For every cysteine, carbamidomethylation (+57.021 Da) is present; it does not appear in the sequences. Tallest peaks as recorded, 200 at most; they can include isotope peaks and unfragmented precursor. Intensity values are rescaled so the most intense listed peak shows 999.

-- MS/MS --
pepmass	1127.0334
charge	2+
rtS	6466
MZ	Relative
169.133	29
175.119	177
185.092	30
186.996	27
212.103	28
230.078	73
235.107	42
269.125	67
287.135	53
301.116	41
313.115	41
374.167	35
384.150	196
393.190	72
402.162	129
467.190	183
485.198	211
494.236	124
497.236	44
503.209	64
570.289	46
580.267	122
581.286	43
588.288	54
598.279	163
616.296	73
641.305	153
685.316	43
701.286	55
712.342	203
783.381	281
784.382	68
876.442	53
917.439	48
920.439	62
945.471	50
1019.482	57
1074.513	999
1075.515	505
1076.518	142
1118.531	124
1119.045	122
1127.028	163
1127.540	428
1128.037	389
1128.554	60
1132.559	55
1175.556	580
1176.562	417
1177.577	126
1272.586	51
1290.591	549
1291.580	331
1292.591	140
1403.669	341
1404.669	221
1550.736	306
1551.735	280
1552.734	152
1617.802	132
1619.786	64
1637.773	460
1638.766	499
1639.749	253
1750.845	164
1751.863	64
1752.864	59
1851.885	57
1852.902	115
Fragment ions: 175.119 y1 | 230.078 int DGG | 235.107 int SF | 287.135 int GGAT | 301.116 int DGGA | 313.115 b4-18 | 374.167 a5 | 384.150 b5-18 | 393.190 y3 | 402.162 b5 | 485.198 b6-18 | 494.236 y4 | 503.209 b6 | 581.286 int PGHAAF | 588.288 y11^2 | 598.279 b7-18 | 616.296 b7 | 641.305 y5 | 685.316 b8-18 | 712.342 y6 | 783.381 y7 | 784.382 y7 M+1 | 917.439 y17-18^2 | 920.439 y8 | 945.471 b10-18 | 1074.513 y10 | 1075.515 y10 M+1 | 1076.518 y10 M+2 | 1118.531 p-17^2 | 1127.028 p^2 | 1127.540 p^2 M+1 | 1128.037 p^2 M+2 | 1175.556 y11 | 1176.562 y11 M+1 | 1272.586 y12-18 | 1290.591 y12 | 1403.669 y13 | 1404.669 y13 M+1 | 1550.736 y14 | 1551.735 y14 M+1 | 1552.734 y14 M+2 | 1637.773 y15 | 1638.766 y15 M+1 | 1750.845 y16 | 1851.885 y17 | 1852.902 y17 M+1
Putative IDs:
1. TDGGATLSFLDTPGHAAFTSMR (0.99)
Mods: none
Elemental formula: C97H149N27O33S
Calculated monoisotopic mass: 2252.0532 Da
Precursor error: -0.4 ppm
Share of listed intensity explained: 81%
Bond coverage: 15 of 21
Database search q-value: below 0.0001

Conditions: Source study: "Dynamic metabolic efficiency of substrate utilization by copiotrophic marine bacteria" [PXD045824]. The study covers Alteromonas macleodii and Ruegeria pomeroyi DSS-3. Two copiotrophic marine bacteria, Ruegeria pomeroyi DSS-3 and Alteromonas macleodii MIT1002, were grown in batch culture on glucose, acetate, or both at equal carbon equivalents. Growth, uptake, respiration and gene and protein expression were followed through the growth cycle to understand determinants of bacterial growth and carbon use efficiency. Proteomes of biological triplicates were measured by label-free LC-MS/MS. Experimental condition: strain: DSS-3; material: cells; medium: acetate. The digesting enzyme was trypsin. The mass spectrometer was Orbitrap Fusion.